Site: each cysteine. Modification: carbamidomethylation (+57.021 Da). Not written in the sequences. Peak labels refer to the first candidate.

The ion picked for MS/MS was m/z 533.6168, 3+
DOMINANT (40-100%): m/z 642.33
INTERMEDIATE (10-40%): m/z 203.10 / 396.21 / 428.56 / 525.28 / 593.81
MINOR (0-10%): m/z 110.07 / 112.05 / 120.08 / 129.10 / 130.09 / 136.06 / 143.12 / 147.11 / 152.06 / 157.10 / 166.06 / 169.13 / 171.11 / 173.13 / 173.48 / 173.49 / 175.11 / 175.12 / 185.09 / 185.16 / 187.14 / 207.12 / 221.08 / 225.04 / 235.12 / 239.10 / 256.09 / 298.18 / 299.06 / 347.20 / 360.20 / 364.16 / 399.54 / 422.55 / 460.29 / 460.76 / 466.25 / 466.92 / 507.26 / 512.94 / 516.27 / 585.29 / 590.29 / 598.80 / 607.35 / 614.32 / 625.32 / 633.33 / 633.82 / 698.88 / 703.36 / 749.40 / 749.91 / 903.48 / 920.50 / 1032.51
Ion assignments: 175.12 -> y1 | 360.20 -> y4 | 507.26 -> y5 | 920.50 -> y9 | 460.76 -> y9++ | 525.28 -> y10++ | 593.81 -> y11++ | 642.33 -> y12++ | 428.56 -> y12+++ | 698.88 -> y13++ | 466.25 -> y13+++ | 749.40 -> y14++ | 203.10 -> b2 | 703.36 -> y7-NH3 | 903.48 -> y9-NH3 | 1032.51 -> y10-NH3 | 516.27 -> y10-H2O++ | 585.29 -> y11-NH3++ | 633.33 -> y12-H2O++ | 633.82 -> y12-NH3++ | 185.09 -> b2-H2O | 298.18 -> b3-H2O | 175.11 -> a2 | 143.12 -> int LG-CO | 171.11 -> int LG | 207.12 -> int PH-CO | 235.12 -> int PH | 364.16 -> int PHE | 110.07 -> imm. H | 120.08 -> imm. F | 749.91 -> y14++ isotope
Interpretation: TTIPHESLGRFGAGR 0.99
Modifications: none
Theoretical neutral mass: 1597.8325 Da
Precursor error: -2.4 ppm
Protein: Small ribosomal subunit protein uS5 (rpsE, T0D831)
Protein positions: 78-92
Measured neutral mass: 1597.829 Da
Order taken from the database: S7-R10, G12-G14

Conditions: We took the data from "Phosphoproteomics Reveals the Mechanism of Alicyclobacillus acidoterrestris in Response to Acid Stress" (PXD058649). Sample origin: Alicyclobacillus acidoterrestris. Recorded for this sample: material: cells; medium: AAM medium. The proteins underwent trypsin digestion. Fragmentation by HCD; spectra measured on Q Exactive HF.